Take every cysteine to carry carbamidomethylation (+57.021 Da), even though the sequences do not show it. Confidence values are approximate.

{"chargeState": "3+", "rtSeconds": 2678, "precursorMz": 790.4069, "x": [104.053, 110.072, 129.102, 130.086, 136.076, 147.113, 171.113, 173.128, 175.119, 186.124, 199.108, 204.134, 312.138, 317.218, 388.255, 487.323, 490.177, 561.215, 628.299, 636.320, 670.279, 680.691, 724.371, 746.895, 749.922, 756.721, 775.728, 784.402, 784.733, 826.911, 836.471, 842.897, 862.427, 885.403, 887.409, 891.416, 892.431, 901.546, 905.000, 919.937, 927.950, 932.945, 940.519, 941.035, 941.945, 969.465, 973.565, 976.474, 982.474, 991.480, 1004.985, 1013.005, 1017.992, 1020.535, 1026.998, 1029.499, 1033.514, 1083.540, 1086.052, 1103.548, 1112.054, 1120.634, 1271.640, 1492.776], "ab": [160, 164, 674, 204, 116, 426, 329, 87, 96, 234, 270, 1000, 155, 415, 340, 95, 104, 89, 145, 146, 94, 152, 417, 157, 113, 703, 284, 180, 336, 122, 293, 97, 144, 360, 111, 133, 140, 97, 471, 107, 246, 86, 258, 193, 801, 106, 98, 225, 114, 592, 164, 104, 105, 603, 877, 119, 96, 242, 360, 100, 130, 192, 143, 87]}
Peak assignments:
y1+ +K: 147.113
y2+ +G: 204.134
y3+ +L: 317.218
y4+ +A: 388.255
y5+ +V: 487.323
y9+: 901.546
y15++: 836.471
y16++ +H: 905.000
y17++ +A: 940.519
y18++ +C: 1020.535
y18+++: 680.691
y19++ +M: 1086.052
y19+++: 724.371
y20+++ +P: 756.721
b2+ +TP: 199.108
b4+ +MC: 490.177
b5+ +A: 561.215
b15++: 885.403
b16++ +L: 941.945
b17++ +V: 991.480
b18++ +A: 1026.998
b19++ +L: 1083.540
b20++ +G: 1112.054
y1-H2O+: 129.102
y1-NH3+: 130.086
y2-H2O+: 186.124
b3-H2O+: 312.138
b16-H2O++: 932.945
b17-H2O++: 982.474
b18-H2O++: 1017.992
b20-NH3++: 1103.548
a2+: 171.113
prec-H2O+++: 784.402
prec-NH3+++: 784.733
imm(M): 104.053
imm(H): 110.072
Proposed peptide: TPMCAHCNQVIRGPFLVALGK (0.99)
Calculated mass: 2368.1966 Da | Share of listed intensity explained: 76% | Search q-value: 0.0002 | Species: Homo sapiens

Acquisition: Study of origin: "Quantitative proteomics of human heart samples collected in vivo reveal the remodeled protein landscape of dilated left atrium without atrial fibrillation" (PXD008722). Organism: Homo sapiens. Tissue homogenized, TCA precipitated, reduced/alkylated, Lys-C/trypsin in-solution digest, C18 SepPak desalting, high-pH reversed-phase prefractionation into 12 fractions; nano-LC C18 1 h gradient, Q Exactive HF, positive ESI, data-dependent Top12 HCD. Sample details: material: right atrium biopsy; clinical group: mitral valve regurgitation; fraction: 7. Proteins were subjected to digestion with trypsin. MS2 fragmentation method: HCD.